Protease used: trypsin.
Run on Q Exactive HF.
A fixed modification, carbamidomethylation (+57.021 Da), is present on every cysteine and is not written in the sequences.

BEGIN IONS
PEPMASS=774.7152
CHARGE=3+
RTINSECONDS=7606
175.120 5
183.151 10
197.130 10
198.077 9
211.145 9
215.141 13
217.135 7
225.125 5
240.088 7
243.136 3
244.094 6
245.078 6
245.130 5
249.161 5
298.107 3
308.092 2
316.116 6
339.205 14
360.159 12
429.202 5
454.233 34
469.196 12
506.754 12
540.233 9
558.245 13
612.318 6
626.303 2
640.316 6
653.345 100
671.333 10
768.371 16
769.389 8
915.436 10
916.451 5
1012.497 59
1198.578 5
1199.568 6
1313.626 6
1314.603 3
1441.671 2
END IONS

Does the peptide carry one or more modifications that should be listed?
The answer is no.

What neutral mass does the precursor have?
Take the m/z, subtract 1.00728, multiply what remains by 3, and you get 2321.124 Da.

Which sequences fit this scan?
EIEDALPIQDWPFDPFYAR [0.99]

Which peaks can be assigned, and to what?
y1 (175.120); int. LP-CO (183.151); int. LP (211.145); a2 (215.141); int. PF-CO (217.135); b2-H2O (225.125); b2 (243.136); int. QD (244.094); int. ED (245.078); int. PF (245.130); int. EDA-H2O (298.107); int. EDA (316.116); int. PIQ (339.205); int. PFD (360.159); int. IEDA (429.202); int. PIQD (454.233); b4-H2O (469.196); y8²⁺ (506.754); b5-H2O (540.233); b5 (558.245); int. PIQDW (640.316); y5 (653.345); b6 (671.333); y7 (915.436); y8 (1012.497); y9 (1198.578); y11 (1441.671)

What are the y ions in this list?
y1, y5, y7, y8, y9 and y11.